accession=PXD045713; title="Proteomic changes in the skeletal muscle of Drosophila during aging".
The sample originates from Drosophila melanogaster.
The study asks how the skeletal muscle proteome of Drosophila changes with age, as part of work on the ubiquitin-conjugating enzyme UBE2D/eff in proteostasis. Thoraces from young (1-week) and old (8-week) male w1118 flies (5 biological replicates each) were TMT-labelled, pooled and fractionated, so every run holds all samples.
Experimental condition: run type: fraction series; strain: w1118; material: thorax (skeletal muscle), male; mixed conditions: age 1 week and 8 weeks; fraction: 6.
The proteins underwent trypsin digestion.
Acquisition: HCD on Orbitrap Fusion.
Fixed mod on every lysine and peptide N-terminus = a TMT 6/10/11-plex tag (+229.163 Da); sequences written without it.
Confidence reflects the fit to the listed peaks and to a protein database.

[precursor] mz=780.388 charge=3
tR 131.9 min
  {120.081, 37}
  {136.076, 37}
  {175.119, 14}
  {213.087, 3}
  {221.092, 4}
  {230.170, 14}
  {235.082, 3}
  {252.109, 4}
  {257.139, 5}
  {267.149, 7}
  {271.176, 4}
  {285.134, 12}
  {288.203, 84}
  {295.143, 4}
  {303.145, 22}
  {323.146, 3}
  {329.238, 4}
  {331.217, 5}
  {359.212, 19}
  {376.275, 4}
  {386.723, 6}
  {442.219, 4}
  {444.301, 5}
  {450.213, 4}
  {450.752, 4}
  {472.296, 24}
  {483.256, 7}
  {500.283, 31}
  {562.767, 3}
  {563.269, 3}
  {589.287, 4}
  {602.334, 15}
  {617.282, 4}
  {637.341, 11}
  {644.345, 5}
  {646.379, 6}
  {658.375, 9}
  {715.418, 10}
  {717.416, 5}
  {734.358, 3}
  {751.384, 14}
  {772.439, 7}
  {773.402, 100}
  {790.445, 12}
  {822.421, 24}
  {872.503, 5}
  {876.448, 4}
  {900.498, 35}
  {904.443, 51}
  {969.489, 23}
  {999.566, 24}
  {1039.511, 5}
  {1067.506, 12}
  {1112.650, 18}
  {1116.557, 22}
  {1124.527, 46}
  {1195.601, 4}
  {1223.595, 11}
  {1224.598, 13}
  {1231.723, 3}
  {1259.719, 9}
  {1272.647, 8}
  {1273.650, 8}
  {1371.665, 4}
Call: EIWDMYGVFFANHPDLR [99%]
PTMs: only the fixed ones
Calculated mass: 2338.1408 Da
Bonds covered: 15 of 16
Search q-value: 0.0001
Source protein: NADH dehydrogenase [ubiquinone] iron-sulfur protein 3, mitochondrial (ND-30, Q9VZU4)
Residues: 171-187
Observed mass: 2338.142 Da
Identified fragments:
773.402	b4
288.203	y2
904.443	b5
1124.527	b7
136.076	Imm-Y
120.081	Imm-F
500.283	y4
472.296	b2
822.421	y7
969.489	y8
1116.557	y9
359.212	b1
230.170	whole tag
175.119	y1
751.384	y6
1224.598	b8 iso1
1067.506	b6
1223.595	b8
637.341	y5
658.375	b3
1273.650	y11 iso1
1272.647	y11
267.149	FF-CO internal
483.256	y4-NH3
444.301	a2
1039.511	a6
331.217	a1
1195.601	a8
271.176	y2-NH3
876.448	a5
252.109	NH internal
221.092	YG internal
295.143	FF internal
323.146	ANH internal
213.087	PD internal
734.358	y6-NH3